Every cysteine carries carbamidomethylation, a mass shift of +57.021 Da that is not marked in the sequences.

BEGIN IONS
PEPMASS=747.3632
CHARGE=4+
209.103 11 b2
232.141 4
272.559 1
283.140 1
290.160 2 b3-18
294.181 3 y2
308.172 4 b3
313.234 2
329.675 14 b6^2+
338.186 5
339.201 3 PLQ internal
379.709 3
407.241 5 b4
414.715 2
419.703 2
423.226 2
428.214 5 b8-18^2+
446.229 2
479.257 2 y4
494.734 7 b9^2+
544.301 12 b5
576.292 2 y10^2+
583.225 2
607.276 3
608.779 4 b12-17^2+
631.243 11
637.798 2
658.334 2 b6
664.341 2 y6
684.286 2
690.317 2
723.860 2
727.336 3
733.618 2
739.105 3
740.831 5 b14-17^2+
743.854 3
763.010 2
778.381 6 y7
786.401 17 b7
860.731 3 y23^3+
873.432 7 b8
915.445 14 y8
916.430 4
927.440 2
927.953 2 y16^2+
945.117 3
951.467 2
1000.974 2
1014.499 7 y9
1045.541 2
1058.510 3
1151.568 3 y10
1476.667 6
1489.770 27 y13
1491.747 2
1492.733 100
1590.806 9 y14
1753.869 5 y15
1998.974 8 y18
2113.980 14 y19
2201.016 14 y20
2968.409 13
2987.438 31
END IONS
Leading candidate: HAVVHNQSN[Deamidated]GSTYTPLQHVHNGQGQFK
Estimated probability: 99%
Mods: deamidation on N9; Elemental formula: C129H192N42O41; Calculated mass: 2985.4230 Da; Precursor mass error: +0.2 ppm; Share of listed intensity explained: 49%; Cleavages seen: 19 of 26; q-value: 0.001; Precursor neutral mass: 2985.424 Da; Stretches of unproven order: H1-A2, G10-S11, P15-Q17, G22-Q23, G24-Q25, F26-K27

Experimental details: Sample species: Enterobacter cloacae. The sample: strain: ATCC 23355; material: cell lysate; extract: streptavidin enrichment of click-labelled proteins. Protein digestion was performed with trypsin. Acquisition was done on Q Exactive Plus. The software merged each recognised isotope cluster into one peak at charge 1.